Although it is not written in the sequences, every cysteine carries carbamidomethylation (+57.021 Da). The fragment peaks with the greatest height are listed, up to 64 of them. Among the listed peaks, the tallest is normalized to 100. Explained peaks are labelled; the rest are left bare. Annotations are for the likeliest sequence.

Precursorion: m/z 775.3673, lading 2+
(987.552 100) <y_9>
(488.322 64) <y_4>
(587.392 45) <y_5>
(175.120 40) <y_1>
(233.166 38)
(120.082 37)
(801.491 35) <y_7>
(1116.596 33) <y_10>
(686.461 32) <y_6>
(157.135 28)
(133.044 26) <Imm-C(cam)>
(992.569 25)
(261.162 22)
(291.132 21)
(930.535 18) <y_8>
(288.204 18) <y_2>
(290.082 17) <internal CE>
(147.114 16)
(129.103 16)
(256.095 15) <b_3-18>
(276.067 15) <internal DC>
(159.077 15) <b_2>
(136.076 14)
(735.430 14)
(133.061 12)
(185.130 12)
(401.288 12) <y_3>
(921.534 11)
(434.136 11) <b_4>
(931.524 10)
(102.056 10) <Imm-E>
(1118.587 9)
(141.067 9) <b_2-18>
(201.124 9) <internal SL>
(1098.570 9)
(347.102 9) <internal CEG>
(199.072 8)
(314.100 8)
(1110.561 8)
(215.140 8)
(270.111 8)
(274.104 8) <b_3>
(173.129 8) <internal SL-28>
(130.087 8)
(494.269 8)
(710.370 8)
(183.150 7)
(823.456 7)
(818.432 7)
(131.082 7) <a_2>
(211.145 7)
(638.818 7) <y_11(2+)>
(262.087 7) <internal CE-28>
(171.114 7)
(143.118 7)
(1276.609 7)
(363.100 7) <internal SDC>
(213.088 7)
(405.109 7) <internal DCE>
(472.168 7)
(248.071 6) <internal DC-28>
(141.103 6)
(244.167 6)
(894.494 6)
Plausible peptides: {"ASDCEGQ(+0.98)DVVSLLR": "99%"}
Mods: deamidation on Q7 | Formula: C62H104N18O26S | Precursor error: +7.1 ppm | Share of listed intensity explained: 57% | Bonds covered: 12 of 13 | Neutral mass: 1548.720 Da | Residues whose order the peaks leave open: A1-S2

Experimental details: The sample derives from Homo sapiens. Enzyme: trypsin. Precursor fragmentation: HCD.